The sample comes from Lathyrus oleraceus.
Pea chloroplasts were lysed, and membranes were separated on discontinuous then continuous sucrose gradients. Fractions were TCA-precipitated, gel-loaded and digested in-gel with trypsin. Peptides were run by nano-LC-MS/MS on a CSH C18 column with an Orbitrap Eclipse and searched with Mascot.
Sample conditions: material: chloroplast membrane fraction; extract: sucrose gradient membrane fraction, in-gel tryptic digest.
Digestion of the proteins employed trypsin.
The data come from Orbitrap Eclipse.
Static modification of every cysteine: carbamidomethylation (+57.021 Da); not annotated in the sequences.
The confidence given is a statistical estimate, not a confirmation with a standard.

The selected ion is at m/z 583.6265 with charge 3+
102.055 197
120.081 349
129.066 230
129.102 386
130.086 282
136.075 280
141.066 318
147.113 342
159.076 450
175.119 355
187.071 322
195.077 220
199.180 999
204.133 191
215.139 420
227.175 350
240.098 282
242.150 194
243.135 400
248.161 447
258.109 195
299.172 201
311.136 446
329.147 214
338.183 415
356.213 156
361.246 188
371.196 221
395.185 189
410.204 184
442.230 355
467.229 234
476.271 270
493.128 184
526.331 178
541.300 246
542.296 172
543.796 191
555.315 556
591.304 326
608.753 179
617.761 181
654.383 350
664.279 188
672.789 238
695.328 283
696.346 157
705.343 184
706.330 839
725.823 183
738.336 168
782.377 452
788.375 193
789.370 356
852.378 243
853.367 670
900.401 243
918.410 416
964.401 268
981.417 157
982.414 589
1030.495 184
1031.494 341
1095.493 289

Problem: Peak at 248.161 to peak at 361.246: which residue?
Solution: The distance between the peaks is 113.085, which fits the residue mass of leucine or isoleucine (L/I), 113.084.

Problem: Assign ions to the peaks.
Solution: y(1) +K 147.113, y(2) +T 248.161, y(3) +L 361.246, y(4) +D 476.271, y(5) +D 591.304, y(6) +N(+0.98) 706.330, y(7) +M(+15.99) 853.367, y(8) +E 982.414, y(9) +L 1095.493, b(2) +IL 227.175, b(3) +E 356.213, b(5) +QA 555.315, b(6) +V 654.383, y(1)-H2O 129.102, y(1)-NH3 130.086, y(8)-CH4SO 918.410, y(8)-H2O 964.401, y(9)-CH4SO 1031.494, a(2) 199.180, internal-QAV 299.172, internal-EQA-H2O 311.136, internal-EQA 329.147, internal-LEQ 371.196, internal-LEQA 442.230, internal-M(+15.99)N(+0.98)DD 493.128, immonium E 102.055

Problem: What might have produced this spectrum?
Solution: ILEQAVLEM(+15.99)N(+0.98)DDLTK, almost certain, 98%

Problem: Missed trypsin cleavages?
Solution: No missed cleavages.

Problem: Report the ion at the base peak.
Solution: m/z 199.180 is assigned as a(2), that is, the first 2 residues (IL), charge 1+, minus CO.